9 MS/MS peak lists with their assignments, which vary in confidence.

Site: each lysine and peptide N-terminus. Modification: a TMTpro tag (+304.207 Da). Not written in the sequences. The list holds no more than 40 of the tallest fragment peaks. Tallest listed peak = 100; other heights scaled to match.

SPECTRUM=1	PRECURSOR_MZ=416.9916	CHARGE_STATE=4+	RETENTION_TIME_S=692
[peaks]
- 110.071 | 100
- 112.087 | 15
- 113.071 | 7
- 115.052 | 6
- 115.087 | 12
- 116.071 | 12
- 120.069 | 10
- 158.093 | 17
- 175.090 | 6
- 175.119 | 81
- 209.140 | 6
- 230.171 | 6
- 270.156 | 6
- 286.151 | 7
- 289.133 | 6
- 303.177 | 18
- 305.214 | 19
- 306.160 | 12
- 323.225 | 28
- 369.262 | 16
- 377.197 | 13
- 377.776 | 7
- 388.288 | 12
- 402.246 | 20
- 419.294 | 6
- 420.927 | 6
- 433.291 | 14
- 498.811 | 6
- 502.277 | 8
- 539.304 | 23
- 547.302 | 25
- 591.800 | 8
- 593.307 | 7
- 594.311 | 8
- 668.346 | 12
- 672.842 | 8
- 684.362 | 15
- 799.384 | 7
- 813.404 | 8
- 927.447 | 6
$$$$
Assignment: KQMEHVQR picked at isotope +1
Assignment confidence: 0.99
PTMs: only the fixed ones; Backbone bonds with an ion: 7 of 7; Order taken from the database: none
Interpreted peaks: 175.119 -> y1, 303.177 -> y2, 402.246 -> y3, 539.304 -> y4, 270.156 -> y4^2+, 668.346 -> y5, 799.384 -> y6, 927.447 -> y7, 369.262 -> b1^2+, 433.291 -> b2^2+, 498.811 -> b3^2+, 158.093 -> y1-17, 286.151 -> y2-17, 110.071 -> imm. H, 112.087 -> imm. R-17, 305.214 -> tag ion

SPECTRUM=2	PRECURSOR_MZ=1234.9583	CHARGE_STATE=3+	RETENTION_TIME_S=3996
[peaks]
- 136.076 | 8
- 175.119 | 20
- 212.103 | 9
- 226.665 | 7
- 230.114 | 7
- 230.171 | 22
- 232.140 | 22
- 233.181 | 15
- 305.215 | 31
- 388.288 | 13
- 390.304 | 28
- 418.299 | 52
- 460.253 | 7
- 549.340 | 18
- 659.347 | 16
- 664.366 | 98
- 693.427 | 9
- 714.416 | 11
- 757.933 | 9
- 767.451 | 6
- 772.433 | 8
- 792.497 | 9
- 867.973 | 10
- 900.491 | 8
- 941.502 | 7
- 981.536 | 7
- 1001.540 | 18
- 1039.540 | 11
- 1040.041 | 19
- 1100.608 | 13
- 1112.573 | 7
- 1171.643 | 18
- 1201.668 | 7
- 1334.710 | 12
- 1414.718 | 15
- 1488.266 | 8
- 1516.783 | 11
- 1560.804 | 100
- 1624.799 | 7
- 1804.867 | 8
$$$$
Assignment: IMDPYKASYGVEDPEYAVTQLAQTTM(ox)R picked at isotope +1
Assignment confidence: 0.90
PTMs: oxidation on M26; Backbone bonds with an ion: 9 of 26; Order taken from the database: P4-A7, Y9-G10, V11-D13, P14-T24, T25-M26
Interpreted peaks: 175.119 -> y1, 212.103 -> y3^2+, 1624.799 -> y14, 418.299 -> b1, 549.340 -> b2, 664.366 -> b3, 714.416 -> b7^2+, 757.933 -> b8^2+, 867.973 -> b10^2+, 1039.540 -> b13^2+, 460.253 -> y4-64, 659.347 -> y6-64, 772.433 -> y7-64, 900.491 -> y8-64, 1001.540 -> y9-64, 1100.608 -> y10-64, 1171.643 -> y11-64, 1334.710 -> y12-64, 1560.804 -> y14-64, 1804.867 -> y16-64, 1516.783 -> b22-18^2+, 390.304 -> a1, 230.114 -> internal TQ, 693.427 -> internal PYK, 136.076 -> imm. Y, 305.215 -> tag ion, 1040.041 -> b13^2+ M+1

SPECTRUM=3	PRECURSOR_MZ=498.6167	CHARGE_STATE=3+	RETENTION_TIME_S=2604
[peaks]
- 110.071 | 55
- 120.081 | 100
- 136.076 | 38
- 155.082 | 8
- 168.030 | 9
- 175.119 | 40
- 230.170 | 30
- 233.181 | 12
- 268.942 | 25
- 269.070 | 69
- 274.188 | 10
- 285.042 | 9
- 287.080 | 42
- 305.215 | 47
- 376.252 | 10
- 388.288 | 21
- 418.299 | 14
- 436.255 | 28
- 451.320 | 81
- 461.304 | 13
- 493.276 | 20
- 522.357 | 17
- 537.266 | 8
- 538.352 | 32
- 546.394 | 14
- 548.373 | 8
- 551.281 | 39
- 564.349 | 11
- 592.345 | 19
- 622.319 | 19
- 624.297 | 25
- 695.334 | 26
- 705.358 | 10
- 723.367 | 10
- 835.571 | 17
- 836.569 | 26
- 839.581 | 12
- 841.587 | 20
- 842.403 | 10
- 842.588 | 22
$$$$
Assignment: CESAFLSK picked at isotope +1
Assignment confidence: 0.99
PTMs: only the fixed ones; Backbone bonds with an ion: 6 of 7; Order taken from the database: C1-E2
Interpreted peaks: 451.320 -> y1, 538.352 -> y2, 537.266 -> b2, 624.297 -> b3, 695.334 -> b4, 842.403 -> b5, 120.081 -> imm. F, 305.215 -> tag ion

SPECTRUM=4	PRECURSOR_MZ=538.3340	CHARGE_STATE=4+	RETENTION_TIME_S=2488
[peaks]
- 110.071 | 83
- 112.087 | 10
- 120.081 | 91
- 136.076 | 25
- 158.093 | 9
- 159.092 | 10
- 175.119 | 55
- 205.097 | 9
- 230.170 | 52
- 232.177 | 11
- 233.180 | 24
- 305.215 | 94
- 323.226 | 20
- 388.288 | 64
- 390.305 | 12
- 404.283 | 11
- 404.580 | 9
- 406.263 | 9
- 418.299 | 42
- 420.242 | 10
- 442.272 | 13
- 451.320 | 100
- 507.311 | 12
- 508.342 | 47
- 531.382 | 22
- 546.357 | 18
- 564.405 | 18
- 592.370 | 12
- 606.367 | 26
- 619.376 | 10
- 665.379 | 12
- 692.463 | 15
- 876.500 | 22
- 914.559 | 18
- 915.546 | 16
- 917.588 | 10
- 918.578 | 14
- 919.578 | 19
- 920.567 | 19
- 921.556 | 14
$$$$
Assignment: TTTGNKVFGALK picked at isotope +1
Assignment confidence: 0.99
PTMs: only the fixed ones; Backbone bonds with an ion: 7 of 11; Order taken from the database: T3-G4, N5-K6, V7-F8, G9-A10
Interpreted peaks: 451.320 -> y1, 564.405 -> y2, 692.463 -> y4, 406.263 -> b1, 507.311 -> b2, 665.379 -> b4, 606.367 -> b6^2+, 120.081 -> imm. F, 305.215 -> tag ion

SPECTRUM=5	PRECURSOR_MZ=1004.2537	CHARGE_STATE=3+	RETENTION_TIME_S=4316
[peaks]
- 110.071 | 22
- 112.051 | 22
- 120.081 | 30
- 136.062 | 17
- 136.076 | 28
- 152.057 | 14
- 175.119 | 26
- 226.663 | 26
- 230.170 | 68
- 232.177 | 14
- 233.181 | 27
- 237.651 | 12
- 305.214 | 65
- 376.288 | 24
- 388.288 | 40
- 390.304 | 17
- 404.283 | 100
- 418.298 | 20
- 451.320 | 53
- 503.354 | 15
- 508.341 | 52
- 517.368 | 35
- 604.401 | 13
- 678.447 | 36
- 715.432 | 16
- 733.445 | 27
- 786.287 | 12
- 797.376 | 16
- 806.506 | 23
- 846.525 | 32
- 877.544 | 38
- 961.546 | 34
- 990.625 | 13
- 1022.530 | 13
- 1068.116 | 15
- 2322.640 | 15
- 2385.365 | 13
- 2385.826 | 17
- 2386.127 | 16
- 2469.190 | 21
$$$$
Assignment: VISELN(deam)GKNIEDVIAQGIGK
Assignment confidence: 0.80
Could also be: VISELNGKN(deam)IEDVIAQGIGK 0.10
Interpreted peaks (top candidate): 451.320 -> y1, 508.341 -> y2, 678.447 -> y4, 806.506 -> y5, 877.544 -> y6, 990.625 -> y7, 404.283 -> b1, 517.368 -> b2, 604.401 -> b3, 733.445 -> b4, 846.525 -> b5, 961.546 -> b6, 715.432 -> b4-18, 376.288 -> a1, 305.214 -> tag ion

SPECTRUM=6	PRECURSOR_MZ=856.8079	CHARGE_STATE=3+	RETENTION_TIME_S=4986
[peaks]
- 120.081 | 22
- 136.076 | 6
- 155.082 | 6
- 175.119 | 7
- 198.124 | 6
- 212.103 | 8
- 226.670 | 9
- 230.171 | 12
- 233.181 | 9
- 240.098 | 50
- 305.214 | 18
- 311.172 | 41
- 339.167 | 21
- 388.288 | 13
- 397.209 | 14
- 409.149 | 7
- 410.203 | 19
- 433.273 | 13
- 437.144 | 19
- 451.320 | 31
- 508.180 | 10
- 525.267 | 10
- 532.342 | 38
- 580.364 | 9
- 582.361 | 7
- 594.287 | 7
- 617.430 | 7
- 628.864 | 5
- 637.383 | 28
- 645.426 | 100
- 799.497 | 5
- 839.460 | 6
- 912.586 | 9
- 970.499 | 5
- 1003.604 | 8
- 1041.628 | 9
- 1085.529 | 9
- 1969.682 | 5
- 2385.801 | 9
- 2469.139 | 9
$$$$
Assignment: QVIPGLEQSLLDMCVGEK picked at isotope +1
Assignment confidence: 0.99
PTMs: only the fixed ones; Backbone bonds with an ion: 12 of 17; Order taken from the database: P4-G5, Q8-L11, C14-V15
Interpreted peaks: 451.320 -> y1, 580.364 -> y2, 637.383 -> y3, 839.460 -> y5, 970.499 -> y6, 1085.529 -> y7, 433.273 -> b1, 532.342 -> b2, 645.426 -> b3, 799.497 -> b5, 912.586 -> b6, 1041.628 -> b7, 617.430 -> a3, 155.082 -> internal PG, 397.209 -> internal PGLE, 525.267 -> internal PGLEQ, 305.214 -> tag ion

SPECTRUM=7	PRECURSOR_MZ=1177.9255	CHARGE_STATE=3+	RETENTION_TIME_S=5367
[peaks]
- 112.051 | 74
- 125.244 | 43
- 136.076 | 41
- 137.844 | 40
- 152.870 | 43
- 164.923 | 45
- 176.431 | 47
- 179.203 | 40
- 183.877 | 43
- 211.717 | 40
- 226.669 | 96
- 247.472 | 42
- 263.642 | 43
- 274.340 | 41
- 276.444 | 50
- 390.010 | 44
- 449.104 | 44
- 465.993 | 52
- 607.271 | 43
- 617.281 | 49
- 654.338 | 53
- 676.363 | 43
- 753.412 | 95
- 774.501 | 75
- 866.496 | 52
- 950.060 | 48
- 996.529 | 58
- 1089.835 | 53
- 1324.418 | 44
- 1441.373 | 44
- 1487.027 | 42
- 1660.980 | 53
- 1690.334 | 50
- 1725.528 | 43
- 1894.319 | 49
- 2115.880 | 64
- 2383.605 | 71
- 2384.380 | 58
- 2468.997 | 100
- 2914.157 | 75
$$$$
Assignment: DYAFVHFEDRGAAVKAM(ox)DEMNGK picked at isotope +2
Assignment confidence: 0.25
Could also be: DYAFVHFEDRGAAVKAM(ox)DEMN(deam)GK picked at isotope +1 0.15; DYAFVHFEDRGAAVKAMDEM(ox)NGK picked at isotope +2 0.10; PKYAEISSDEDNDSDEAFESSRK 0.05
Interpreted peaks (top candidate): 753.412 -> y4, 654.338 -> b3, 136.076 -> imm. Y

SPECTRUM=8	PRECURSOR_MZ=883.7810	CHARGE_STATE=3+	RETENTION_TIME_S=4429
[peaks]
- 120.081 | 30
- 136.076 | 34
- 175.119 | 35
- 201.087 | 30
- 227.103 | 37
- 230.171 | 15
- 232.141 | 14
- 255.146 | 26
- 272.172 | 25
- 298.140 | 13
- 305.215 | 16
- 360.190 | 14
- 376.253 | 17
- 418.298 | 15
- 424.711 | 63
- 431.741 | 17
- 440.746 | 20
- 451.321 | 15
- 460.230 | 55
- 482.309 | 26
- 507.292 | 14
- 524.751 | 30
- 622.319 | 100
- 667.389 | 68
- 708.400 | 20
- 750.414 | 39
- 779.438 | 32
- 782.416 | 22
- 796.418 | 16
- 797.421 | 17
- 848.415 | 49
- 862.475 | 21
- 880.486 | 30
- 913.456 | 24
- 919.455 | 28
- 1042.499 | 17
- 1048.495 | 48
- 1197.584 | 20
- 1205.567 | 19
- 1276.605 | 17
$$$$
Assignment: AMDPEAEVLLAYEMN(deam)GQPLPR
Assignment confidence: 0.99
PTMs: deamidation on N15; Backbone bonds with an ion: 15 of 20; Order taken from the database: P4-E5, V8-L10, G16-Q17, P18-L19
Interpreted peaks: 175.119 -> y1, 272.172 -> y2, 482.309 -> y4, 667.389 -> y6, 782.416 -> y7, 913.456 -> y8, 1042.499 -> y9, 1205.567 -> y10, 1276.605 -> y11, 376.253 -> b1, 507.292 -> b2, 622.319 -> b3, 848.415 -> b5, 919.455 -> b6, 1048.495 -> b7, 255.146 -> y2-17, 201.087 -> internal EA, 227.103 -> internal PE, 298.140 -> internal PEA, 136.076 -> imm. Y, 305.215 -> tag ion

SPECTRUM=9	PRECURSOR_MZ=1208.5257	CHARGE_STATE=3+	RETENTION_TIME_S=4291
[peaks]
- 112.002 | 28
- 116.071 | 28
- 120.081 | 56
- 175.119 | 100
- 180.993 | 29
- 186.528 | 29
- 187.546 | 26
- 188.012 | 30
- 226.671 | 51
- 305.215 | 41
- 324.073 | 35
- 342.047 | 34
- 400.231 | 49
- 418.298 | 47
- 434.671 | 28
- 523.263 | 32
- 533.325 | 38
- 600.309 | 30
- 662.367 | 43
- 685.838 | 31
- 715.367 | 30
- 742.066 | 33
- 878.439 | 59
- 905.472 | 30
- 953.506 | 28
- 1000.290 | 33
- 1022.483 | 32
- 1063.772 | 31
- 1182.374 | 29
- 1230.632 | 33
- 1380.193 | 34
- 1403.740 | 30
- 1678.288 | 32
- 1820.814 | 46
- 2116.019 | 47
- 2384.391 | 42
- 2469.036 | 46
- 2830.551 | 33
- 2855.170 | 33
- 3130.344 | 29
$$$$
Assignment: VEETDM(ox)EDEFEQPTMSFESYLSYDQPR picked at isotope +1
Assignment confidence: 0.85
PTMs: oxidation on M6; Backbone bonds with an ion: 7 of 26; Order taken from the database: V1-E2, T4-D5, M6-E7, D8-Q12, P13-D24, Q25-P26
Interpreted peaks: 175.119 -> y1, 400.231 -> y3, 1820.814 -> y15, 2469.036 -> y20, 533.325 -> b2, 662.367 -> b3, 878.439 -> b5, 120.081 -> imm. F, 305.215 -> tag ion

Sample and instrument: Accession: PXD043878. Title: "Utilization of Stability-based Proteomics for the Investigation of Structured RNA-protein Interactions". Derived from Homo sapiens. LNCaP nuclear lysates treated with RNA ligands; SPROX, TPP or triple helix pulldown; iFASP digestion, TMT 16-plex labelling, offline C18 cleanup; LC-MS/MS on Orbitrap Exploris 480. Sample conditions: strain: LNCaP; material: nuclear lysate. The digestion used trypsin. MS/MS on Orbitrap Exploris 480, fragmentation by HCD.